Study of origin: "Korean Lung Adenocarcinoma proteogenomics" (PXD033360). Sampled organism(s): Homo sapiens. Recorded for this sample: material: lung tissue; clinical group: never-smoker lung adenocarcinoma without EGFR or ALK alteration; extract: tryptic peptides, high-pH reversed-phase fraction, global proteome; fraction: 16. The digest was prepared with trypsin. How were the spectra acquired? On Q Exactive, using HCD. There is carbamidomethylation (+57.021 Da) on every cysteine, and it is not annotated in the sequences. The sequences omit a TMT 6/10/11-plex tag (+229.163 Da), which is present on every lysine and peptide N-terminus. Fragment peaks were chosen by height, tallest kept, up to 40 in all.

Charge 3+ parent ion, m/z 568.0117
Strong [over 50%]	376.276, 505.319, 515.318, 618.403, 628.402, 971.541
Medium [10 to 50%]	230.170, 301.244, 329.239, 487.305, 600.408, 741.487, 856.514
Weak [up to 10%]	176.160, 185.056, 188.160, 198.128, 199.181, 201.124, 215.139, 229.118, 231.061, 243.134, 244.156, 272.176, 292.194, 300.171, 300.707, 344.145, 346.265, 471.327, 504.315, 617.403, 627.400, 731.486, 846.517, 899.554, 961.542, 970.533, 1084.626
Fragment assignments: y_1 376.276, y_2 505.319, y_3 618.403, y_4 731.486, y_5 846.517, y_6 961.542, b_1 329.239, b_2 515.318, b_3 628.402, b_4 741.487, b_5 856.514, b_6 971.541, b_7 1084.626, y_2-H2O 487.305, y_2-H2O++ 244.156, a_1 301.244, a_3 600.408, ID-CO internal 201.124, LE-CO internal 215.139, ID internal 229.118, DD internal 231.061, LE internal 243.134, WL-CO internal 272.176, WL internal 300.171, IDD internal 344.145, whole tag 230.170
Proposed peptide: VWLIDDILEK, 0.99
Modifications: only the fixed ones | Molecular formula: C75[13C]8H134N14[15N]2O21 | Bond coverage: 9 of 9 | Protein match: Pseudouridylate synthase 1 homolog (PUS1, Q9Y606) | Residues: 160-169 | Precursor neutral mass: 1701.013 Da | Residues whose order the peaks leave open: none